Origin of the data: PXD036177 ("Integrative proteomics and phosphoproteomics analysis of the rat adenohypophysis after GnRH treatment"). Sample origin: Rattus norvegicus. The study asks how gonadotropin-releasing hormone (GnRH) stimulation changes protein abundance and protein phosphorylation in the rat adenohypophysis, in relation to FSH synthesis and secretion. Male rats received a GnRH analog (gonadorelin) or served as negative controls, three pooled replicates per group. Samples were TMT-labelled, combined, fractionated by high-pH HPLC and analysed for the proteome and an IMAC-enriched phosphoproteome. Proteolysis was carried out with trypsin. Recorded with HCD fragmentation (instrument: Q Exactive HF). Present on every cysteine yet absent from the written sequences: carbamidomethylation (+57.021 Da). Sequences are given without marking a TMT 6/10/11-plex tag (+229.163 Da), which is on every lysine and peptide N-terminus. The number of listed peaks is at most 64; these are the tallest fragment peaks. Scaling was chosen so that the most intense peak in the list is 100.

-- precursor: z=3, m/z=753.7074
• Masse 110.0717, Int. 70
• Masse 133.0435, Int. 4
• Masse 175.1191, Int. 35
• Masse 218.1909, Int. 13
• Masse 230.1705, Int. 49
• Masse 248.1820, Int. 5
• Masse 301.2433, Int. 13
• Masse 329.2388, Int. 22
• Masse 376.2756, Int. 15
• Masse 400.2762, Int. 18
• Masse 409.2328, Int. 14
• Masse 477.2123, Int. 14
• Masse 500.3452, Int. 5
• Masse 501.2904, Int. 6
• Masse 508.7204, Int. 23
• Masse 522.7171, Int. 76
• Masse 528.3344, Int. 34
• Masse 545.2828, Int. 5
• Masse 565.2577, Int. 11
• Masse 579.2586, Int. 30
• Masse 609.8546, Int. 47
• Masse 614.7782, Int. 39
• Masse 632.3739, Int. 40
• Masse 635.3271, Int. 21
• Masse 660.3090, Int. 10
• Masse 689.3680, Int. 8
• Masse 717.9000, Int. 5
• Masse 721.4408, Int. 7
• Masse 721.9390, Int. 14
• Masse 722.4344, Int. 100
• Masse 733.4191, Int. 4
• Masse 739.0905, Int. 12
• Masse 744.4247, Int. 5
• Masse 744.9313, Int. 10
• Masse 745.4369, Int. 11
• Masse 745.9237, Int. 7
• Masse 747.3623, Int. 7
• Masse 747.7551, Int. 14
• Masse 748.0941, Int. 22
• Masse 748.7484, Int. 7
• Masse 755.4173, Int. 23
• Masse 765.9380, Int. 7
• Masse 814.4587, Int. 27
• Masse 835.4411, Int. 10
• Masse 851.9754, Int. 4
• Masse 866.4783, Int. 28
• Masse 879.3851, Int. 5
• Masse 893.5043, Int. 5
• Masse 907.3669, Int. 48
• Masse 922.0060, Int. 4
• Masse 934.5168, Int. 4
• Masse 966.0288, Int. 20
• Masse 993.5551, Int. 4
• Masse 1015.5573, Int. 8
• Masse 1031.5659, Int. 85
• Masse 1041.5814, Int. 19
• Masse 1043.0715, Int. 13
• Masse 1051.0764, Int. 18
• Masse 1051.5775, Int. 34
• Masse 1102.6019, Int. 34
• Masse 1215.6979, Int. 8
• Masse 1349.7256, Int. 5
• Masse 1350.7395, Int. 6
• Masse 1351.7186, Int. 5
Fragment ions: 175.12 y1; 409.23 y3; 635.33 y5; 835.44 y7; 934.52 y8; 1031.57 y9; 1102.60 y10; 1215.70 y11; 545.28 b3; 660.31 b4; 907.37 b6; 522.72 b7++; 579.26 b8++; 614.78 b9++; 110.07 imm(H); 133.04 imm(C(cam)); 230.17 whole tag
ID: AEDDSCHLAPVSIPEPHR, 0.99
PTMs: only the fixed ones | Chemical formula: C93[13C]4H152N27[15N]O32S | Monoisotopic mass: 2258.0953 Da | Mass error: +2.3 ppm | Explained intensity: 42% | Backbone bonds with an ion: 11 of 17 | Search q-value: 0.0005 | Measured neutral mass: 2258.100 Da | Residues whose order the peaks leave open: A1-D3, S5-C6, S12-I13, P14-E15, P16-H17